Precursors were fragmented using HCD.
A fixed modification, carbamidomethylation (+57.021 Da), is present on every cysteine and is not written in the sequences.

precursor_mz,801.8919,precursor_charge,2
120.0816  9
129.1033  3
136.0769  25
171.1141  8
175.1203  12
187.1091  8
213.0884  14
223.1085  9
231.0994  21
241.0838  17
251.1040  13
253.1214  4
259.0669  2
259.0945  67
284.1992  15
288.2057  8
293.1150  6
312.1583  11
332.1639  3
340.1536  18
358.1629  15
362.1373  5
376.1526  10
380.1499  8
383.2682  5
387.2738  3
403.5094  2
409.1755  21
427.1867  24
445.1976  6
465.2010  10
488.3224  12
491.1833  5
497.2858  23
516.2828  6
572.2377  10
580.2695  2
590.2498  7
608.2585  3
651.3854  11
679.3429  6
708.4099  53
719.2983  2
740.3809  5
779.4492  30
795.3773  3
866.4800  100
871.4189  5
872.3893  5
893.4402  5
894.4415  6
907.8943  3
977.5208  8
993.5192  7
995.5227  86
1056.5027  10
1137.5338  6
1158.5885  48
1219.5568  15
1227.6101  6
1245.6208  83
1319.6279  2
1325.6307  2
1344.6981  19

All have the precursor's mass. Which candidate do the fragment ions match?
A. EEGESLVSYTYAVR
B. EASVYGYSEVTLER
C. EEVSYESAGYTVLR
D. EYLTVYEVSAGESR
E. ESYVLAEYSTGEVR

C, EEVSYESAGYTVLR.

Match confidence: high, 99%
What each peak is: {"imm. Y": 136.0769, "y1": 175.1203, "internal VS": 187.1091, "internal SY-CO": 223.1085, "a2": 231.0994, "b2-H2O": 241.0838, "internal SY": 251.1040, "b2": 259.0945, "y2": 288.2057, "internal YE": 293.1150, "b3-H2O": 340.1536, "b3": 358.1629, "internal SYE-H2O": 362.1373, "internal SYE": 380.1499, "y3": 387.2738, "b4-H2O": 427.1867, "b4": 445.1976, "y4": 488.3224, "a5": 580.2695, "b5-H2O": 590.2498, "b5": 608.2585, "y5": 651.3854, "y6": 708.4099, "b6-H2O": 719.2983, "y7": 779.4492, "y8": 866.4800, "y9-H2O": 977.5208, "y9": 995.5227, "y10": 1158.5885, "y11-H2O": 1227.6101, "y11": 1245.6208, "y12": 1344.6981}